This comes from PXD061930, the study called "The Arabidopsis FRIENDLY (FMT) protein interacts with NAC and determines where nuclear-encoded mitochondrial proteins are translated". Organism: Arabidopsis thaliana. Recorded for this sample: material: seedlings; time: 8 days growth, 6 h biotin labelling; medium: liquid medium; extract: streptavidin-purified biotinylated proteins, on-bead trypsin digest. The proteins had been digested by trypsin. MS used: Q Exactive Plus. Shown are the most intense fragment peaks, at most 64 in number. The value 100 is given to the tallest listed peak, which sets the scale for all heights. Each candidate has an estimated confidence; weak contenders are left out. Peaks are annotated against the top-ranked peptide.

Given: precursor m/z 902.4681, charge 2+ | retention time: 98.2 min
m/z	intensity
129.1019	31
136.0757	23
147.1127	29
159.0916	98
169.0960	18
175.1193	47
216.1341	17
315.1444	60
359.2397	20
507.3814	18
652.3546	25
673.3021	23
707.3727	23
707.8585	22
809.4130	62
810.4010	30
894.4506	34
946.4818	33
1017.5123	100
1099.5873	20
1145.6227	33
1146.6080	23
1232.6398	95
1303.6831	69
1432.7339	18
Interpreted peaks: imm W at 159.0916, b2-H2O at 169.0960, y1 at 175.1193, internal SK at 216.1341, internal WQ at 315.1444, y3 at 359.2397, y12(2+) at 652.3546, y13-H2O(2+) at 707.3727, y13-NH3(2+) at 707.8585, y14(2+) at 809.4130, y9 at 1017.5123, y10 at 1145.6227, y11 at 1232.6398, y12 at 1303.6831
Ranked matches:
  SVWQASKDEATLEAIR - high
Chemical formula: C78H126N22O27; Mass error: +3.0 ppm; Backbone bonds with an ion: 7 of 15; Measured neutral mass: 1802.922 Da